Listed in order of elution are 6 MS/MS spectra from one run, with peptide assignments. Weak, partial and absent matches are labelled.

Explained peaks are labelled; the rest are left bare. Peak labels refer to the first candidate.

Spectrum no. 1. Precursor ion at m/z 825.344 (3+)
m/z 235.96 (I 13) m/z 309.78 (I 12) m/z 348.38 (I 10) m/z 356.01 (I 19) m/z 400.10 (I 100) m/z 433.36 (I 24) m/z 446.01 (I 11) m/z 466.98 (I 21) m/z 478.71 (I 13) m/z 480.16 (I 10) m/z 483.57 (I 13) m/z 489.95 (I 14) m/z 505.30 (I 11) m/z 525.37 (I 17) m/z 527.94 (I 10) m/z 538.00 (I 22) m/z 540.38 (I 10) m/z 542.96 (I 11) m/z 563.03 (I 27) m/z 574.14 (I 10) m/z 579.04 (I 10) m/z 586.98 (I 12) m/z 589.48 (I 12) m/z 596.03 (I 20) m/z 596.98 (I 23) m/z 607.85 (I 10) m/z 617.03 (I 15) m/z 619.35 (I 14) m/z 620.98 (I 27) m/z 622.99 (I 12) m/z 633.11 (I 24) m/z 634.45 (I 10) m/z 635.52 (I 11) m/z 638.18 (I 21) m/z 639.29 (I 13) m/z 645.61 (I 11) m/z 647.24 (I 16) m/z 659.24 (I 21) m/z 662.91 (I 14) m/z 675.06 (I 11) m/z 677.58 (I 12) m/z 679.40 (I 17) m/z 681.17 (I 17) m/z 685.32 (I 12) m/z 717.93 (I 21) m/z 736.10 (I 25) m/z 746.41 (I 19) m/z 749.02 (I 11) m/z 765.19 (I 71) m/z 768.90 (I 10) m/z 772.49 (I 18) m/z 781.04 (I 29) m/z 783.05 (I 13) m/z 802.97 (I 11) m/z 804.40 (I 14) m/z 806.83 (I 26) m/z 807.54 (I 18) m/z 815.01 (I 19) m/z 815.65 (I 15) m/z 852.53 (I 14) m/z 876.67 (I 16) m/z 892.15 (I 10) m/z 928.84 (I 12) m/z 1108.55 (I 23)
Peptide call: unknown

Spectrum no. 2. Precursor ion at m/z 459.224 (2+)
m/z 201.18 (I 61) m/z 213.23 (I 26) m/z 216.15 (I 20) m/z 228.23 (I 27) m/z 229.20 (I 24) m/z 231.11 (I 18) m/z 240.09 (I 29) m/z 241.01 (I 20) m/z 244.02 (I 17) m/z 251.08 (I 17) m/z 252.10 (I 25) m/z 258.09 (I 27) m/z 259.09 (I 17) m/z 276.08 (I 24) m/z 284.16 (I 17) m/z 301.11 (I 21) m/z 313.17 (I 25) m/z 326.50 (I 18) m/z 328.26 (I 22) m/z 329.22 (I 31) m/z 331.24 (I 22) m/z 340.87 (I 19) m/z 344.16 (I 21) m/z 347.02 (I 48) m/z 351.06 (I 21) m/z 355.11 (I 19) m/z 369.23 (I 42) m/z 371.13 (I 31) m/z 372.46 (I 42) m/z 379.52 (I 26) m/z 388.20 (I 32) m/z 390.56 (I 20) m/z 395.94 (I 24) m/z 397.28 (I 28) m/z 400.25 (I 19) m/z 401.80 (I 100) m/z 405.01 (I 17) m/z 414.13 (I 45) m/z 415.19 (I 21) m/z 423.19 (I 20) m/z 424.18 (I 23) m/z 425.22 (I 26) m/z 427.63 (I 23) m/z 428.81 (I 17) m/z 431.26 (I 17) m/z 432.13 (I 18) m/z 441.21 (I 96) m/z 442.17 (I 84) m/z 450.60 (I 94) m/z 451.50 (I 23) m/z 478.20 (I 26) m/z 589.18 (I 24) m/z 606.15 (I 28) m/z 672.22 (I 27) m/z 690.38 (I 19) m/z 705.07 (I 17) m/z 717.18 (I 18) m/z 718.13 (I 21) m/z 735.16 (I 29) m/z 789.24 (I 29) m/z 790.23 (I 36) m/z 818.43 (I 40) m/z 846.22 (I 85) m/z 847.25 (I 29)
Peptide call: no reliable match

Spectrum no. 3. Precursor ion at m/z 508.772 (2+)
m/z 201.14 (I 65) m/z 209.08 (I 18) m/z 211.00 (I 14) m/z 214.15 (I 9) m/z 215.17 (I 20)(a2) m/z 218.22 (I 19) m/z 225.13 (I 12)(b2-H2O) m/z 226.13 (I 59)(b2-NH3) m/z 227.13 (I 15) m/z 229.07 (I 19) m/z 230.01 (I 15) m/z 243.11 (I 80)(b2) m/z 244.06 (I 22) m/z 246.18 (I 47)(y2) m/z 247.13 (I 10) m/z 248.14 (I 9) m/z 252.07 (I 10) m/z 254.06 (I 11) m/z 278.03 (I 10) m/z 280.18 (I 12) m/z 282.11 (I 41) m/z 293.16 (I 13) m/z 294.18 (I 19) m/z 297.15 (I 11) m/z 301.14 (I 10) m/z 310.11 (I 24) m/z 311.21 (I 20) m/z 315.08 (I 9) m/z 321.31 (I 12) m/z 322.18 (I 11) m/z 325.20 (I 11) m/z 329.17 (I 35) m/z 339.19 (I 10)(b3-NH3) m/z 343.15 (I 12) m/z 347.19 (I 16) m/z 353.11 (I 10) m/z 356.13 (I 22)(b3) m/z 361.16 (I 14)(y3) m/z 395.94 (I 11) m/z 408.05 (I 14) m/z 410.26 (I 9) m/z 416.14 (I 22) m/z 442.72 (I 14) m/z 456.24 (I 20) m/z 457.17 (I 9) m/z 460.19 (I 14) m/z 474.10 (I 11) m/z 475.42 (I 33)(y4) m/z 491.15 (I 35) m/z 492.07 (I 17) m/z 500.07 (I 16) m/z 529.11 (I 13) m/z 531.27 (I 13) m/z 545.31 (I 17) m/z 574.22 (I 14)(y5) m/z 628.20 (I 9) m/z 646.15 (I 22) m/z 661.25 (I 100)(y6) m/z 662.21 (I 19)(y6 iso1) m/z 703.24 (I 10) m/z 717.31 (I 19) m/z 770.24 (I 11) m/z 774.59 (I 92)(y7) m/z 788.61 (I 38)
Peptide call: NQISVNDVK
How sure: 95%
Elemental formula: C42H73N13O16 | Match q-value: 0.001 | Organism: Bacillus subtilis

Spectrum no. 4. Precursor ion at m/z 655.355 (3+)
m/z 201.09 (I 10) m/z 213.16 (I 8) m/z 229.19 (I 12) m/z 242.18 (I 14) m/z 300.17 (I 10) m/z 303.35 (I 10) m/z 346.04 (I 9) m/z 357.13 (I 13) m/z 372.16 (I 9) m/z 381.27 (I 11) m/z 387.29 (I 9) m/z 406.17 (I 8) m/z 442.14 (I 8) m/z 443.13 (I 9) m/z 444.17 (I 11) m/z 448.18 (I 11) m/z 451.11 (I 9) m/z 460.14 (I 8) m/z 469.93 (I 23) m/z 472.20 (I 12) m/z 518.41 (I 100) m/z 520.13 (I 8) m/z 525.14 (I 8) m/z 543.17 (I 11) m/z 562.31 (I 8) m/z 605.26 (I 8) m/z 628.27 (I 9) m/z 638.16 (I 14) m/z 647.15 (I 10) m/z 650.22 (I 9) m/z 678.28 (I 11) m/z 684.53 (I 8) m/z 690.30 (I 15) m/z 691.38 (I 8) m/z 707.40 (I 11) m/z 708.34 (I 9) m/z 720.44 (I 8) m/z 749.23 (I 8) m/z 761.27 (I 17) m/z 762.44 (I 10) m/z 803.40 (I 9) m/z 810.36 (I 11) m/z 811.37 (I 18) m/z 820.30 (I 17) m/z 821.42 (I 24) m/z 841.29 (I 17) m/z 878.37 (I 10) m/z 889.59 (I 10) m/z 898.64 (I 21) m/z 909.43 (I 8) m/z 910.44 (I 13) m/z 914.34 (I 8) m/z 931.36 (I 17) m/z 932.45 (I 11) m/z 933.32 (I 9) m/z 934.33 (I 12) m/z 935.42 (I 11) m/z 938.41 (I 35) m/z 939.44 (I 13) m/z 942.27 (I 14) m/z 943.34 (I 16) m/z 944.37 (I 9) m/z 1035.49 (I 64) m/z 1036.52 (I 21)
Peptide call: none found

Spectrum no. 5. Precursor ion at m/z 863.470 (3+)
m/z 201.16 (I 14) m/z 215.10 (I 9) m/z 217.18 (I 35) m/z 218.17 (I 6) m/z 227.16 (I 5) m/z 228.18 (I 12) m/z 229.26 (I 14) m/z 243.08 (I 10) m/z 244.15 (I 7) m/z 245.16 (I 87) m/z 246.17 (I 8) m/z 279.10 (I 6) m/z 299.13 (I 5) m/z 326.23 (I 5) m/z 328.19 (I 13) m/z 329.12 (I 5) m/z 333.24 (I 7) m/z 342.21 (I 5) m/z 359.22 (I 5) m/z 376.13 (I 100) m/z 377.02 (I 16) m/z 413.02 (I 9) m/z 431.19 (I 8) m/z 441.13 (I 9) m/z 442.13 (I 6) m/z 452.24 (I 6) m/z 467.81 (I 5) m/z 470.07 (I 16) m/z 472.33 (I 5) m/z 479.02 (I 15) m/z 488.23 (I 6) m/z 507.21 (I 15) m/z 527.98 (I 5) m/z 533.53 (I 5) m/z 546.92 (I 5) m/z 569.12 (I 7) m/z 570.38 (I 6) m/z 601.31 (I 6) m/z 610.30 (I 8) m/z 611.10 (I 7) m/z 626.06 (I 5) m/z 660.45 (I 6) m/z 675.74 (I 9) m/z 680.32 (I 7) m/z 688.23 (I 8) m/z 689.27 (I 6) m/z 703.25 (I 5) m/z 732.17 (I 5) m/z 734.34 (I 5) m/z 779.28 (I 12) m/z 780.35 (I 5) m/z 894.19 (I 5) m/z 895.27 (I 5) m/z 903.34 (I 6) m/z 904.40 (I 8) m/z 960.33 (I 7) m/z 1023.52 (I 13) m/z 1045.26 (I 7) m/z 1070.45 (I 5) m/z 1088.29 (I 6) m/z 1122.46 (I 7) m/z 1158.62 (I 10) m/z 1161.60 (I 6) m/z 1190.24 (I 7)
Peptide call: unknown

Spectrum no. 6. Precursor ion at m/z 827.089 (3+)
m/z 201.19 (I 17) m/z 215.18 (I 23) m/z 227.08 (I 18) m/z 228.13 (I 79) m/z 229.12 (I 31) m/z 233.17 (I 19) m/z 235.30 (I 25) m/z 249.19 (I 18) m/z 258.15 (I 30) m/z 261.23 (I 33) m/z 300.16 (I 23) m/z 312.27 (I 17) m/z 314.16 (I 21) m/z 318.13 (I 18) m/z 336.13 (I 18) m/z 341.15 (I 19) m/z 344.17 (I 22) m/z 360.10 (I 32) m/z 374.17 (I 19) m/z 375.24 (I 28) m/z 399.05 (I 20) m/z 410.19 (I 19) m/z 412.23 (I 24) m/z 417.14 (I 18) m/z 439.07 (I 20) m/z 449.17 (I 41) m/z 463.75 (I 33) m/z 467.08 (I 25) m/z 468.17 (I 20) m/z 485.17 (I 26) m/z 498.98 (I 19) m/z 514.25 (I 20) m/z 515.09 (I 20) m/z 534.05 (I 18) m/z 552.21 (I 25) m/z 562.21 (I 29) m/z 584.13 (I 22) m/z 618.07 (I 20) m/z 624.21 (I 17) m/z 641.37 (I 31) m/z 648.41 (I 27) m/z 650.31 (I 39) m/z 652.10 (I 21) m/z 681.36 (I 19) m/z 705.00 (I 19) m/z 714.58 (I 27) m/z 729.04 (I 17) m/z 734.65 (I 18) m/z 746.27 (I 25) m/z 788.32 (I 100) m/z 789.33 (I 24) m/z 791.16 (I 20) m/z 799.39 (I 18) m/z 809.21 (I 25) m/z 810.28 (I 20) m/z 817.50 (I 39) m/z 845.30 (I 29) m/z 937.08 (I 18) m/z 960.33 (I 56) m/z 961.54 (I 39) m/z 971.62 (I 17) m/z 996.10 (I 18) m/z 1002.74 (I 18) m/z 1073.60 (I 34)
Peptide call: none found

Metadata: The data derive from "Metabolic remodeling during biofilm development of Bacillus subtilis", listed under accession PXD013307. The biological material was derived from Bacillus subtilis subsp. subtilis NCIB 3610 = ATCC 6051 = DSM 10. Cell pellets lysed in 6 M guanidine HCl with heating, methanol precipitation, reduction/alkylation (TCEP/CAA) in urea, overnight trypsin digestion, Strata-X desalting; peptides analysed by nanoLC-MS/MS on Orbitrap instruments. Recorded for this sample: strain: NCIB 3610; material: pellicle biofilm cells; time: 32 h. Proteolysis: trypsin. Spectra were acquired by HCD fragmentation. Expect fragment mass errors of up to 0.5 m/z.